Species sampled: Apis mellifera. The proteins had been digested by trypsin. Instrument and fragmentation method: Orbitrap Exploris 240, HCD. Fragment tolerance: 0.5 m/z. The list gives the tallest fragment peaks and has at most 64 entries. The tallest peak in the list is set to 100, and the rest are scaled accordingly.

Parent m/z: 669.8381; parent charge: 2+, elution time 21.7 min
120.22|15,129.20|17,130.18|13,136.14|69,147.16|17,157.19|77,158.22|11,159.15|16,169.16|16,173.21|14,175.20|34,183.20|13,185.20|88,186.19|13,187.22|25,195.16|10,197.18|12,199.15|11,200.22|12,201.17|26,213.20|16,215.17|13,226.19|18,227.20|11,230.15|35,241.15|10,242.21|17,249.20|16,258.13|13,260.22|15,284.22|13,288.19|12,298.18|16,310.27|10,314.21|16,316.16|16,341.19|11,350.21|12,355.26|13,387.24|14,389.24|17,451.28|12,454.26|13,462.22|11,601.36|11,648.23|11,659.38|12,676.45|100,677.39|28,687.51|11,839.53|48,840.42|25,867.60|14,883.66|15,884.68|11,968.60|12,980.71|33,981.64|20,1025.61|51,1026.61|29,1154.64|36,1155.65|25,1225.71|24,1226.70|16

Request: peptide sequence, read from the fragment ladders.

The precursor, m/z 669.8381 with charge state 2+, has neutral mass 1337.662 Da.

y-ion series, C-terminus onward, starting at 19.018 (water plus a proton):
y1 175.20: +156.18 = R
y2 288.19: +112.99 = L/I
y3 451.28: +163.09 = Y
y5 676.45: +225.17 = tentatively K/Q + P, order unknown
y6 839.53: +163.08 = Y
y7 968.60: +129.07 = E
y8 1025.61: +57.01 = G
y9 1154.64: +129.03 = E
y10 1225.71: +71.07 = A
Difference between MH+ and the last y ion: 112.96 = L/I

From a start of one proton (1.007), the b ions read from the N-terminal end:
b2 185.20: +184.19 = tentatively A + L/I, or P + S, order unknown
b3 314.21: +129.01 = E

So far the sequence reads LAEGEY{225.17}YLR, with masses in place of the unread parts. I and L are not distinguished.

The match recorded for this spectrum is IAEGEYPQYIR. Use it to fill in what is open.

Gap 225.17 -> PQ (225.111)
Peptide mass: 1337.662 Da (calculated).

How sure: secure, 99%
Explained peaks:
- 136.14: Y immonium
- 157.19: a2 or y1-H2O
- 175.20: y1
- 185.20: b2
- 288.19: y2
- 314.21: b3
- 451.28: y3
- 676.45: y5
- 677.39: y5 iso1
- 839.53: y6
- 840.42: y6 iso1
- 968.60: y7
- 1025.61: y8
- 1026.61: y8 iso1
- 1154.64: y9
- 1155.65: y9 iso1
- 1225.71: y10
- 1226.70: y10 iso1